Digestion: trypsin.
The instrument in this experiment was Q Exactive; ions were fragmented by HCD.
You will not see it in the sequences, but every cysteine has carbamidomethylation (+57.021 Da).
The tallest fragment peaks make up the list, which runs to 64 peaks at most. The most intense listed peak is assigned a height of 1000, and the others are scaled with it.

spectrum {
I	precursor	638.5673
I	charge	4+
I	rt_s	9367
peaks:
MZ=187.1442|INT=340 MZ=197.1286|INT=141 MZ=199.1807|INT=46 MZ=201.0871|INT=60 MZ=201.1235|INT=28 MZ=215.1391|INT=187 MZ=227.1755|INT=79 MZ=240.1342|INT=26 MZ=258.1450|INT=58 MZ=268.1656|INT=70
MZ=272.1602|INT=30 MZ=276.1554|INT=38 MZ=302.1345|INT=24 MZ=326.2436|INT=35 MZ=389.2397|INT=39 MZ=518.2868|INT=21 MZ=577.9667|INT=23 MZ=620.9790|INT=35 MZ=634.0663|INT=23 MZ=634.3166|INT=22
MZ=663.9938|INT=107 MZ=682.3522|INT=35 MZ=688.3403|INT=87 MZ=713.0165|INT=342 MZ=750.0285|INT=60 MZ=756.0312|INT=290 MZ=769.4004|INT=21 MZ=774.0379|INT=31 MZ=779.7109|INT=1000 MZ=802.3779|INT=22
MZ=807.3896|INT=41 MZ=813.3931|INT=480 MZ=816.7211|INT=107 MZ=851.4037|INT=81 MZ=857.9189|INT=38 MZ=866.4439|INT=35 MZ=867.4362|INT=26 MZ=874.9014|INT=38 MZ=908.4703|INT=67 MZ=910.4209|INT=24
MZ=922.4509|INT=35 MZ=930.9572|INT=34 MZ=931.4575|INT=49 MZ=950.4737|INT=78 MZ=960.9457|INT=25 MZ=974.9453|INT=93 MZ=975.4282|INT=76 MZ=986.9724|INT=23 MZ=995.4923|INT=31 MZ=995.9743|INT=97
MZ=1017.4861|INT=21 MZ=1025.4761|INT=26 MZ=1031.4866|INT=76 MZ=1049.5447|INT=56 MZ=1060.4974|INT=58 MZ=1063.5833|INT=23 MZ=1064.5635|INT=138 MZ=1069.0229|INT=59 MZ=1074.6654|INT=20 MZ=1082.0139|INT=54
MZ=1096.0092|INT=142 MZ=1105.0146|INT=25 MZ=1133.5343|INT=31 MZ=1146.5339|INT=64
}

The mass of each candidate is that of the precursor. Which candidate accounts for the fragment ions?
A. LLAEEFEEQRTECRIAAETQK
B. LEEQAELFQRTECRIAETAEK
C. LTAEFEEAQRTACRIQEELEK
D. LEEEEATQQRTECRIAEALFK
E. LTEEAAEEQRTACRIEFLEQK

The answer is C. Matched b and y fragment ions: 3 for A, 3 for B, 19 for C, 2 for D and 4 for E.

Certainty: 99%
Peaks accounted for: 779.7109 y19+++; 813.3931 y20+++; 713.0165 y17+++; 187.1442 a2+; 756.0312 y18+++; 215.1391 b2+; 197.1286 b2-H2O+; 663.9938 y16+++; 268.1656 b3-H2O+; 201.0871 int AE; 1069.0229 y17++; 258.1450 y2-H2O+; 1082.0139 b18++; 931.4575 y15++ isotope; 389.2397 y3+; 276.1554 y2+; 620.9790 y15+++; 922.4509 y15-NH3++; 866.4439 y14++; 930.9572 y15++; 995.4923 y16++; 1133.5343 y18++; 302.1345 int TAE; 986.9724 y16-NH3++; 577.9667 y14+++; 634.0663 prec-H2O++++; 634.3166 prec-NH3++++; 802.3779 b20+++; 518.2868 y4+; 1017.4861 b17++